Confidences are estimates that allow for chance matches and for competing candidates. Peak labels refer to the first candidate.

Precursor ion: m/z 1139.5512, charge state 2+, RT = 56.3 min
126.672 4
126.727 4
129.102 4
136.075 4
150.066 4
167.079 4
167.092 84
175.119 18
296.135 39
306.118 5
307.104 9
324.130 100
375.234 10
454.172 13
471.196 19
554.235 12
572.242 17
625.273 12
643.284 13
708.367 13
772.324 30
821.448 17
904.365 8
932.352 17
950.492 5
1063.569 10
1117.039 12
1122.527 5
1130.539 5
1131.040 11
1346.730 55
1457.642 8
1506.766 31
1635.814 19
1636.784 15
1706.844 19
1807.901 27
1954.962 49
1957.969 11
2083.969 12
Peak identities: 175.119: y1 +R, 375.234: y3 +TV, 708.367: y6 +GFE, 821.448: y7 +L, 950.492: y8 +E, 1063.569: y9 +L, 1346.730: y12 +PSV, 1506.766: y13 +C[+57.0215], 1635.814: y14 +E, 1706.844: y15 +A, 1807.901: y16 +T, 1954.962: y17 +F, 2083.969: y18 +E, 324.130: b2 +[+57.0215]-HE, 471.196: b3 +F, 572.242: b4 +T, 643.284: b5 +A, 772.324: b6 +E, 932.352: b7 +C[+57.0215], 1457.642: b12, 306.118: b2-H2O, 554.235: b4-H2O, 625.273: b5-H2O, 167.092: a1, 296.135: a2, 904.365: a7, 1130.539: precursor-H2O^2, 1131.040: precursor-NH3^2
Ranked matches:
- [+57.0215]-HEFTAEC[+57.0215]PSVLELGFETVR 75%
- H[+57.0215]EFTAEC[+57.0215]PSVLELGFETVR 15%
- none of these 10%
Taxon: Homo sapiens

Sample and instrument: Source species: Homo sapiens. Conditions of this sample: material: lens fiber cells; extract: urea-insoluble fraction; lens region: inner nucleus. Protease used: trypsin. Spectra from Q Exactive, fragmentation method HCD.